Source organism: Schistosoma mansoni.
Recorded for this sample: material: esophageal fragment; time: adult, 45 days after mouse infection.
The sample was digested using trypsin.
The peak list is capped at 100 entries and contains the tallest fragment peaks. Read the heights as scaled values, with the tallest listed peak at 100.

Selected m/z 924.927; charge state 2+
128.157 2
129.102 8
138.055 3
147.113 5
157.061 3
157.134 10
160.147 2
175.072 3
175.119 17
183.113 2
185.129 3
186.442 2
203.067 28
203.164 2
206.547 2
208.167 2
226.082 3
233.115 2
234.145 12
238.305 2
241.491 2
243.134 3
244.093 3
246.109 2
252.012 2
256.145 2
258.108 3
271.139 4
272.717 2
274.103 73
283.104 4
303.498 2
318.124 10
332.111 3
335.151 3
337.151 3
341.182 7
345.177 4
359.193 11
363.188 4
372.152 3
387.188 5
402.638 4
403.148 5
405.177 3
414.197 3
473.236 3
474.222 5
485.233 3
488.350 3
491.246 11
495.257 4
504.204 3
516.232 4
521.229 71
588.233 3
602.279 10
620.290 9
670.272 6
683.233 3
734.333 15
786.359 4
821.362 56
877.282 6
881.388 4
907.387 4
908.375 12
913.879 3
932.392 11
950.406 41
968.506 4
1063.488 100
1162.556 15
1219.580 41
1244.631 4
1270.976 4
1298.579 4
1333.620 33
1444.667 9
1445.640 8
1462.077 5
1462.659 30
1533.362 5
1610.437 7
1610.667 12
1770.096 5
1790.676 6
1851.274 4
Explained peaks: 147.113: y1 +K; 234.145: y2 +S; 363.188: y3 +E; 491.246: y4 +Q; 620.290: y5 +E; 734.333: y6 +N; 821.362: y7 +S; 950.406: y8 +E; 1063.488: y9 +L; 1162.556: y10 +V; 1219.580: y11 +G; 1333.620: y12 +N; 1462.659: y13 +E; 203.067: b2 +SD; 274.103: b3 +A; 387.188: b4 +I; 516.232: b5 +E; 786.359: b8 +NGV; 129.102: y1-H2O; 345.177: y3-H2O; 473.236: y4-H2O; 474.222: y4-NH3; 602.279: y5-H2O; 932.392: y8-H2O; 1444.667: y13-H2O; 1445.640: y13-NH3; 670.272: b7-NH3; 175.072: a2; 246.109: a3; 359.193: a4; 157.134: internal AI-CO; 185.129: internal AI; 226.082: internal EN-H2O; 243.134: internal IE; 244.093: internal EN; 258.108: internal EQ; 271.139: internal NGV; 372.152: internal NEQ; 414.197: internal IENG
Match: SDAIENGVLESNEQESK (almost certain)
Mods: none | Elemental formula: C74H121N21O34 | Monoisotopic mass: 1847.8385 Da | Share of listed intensity explained: 69% | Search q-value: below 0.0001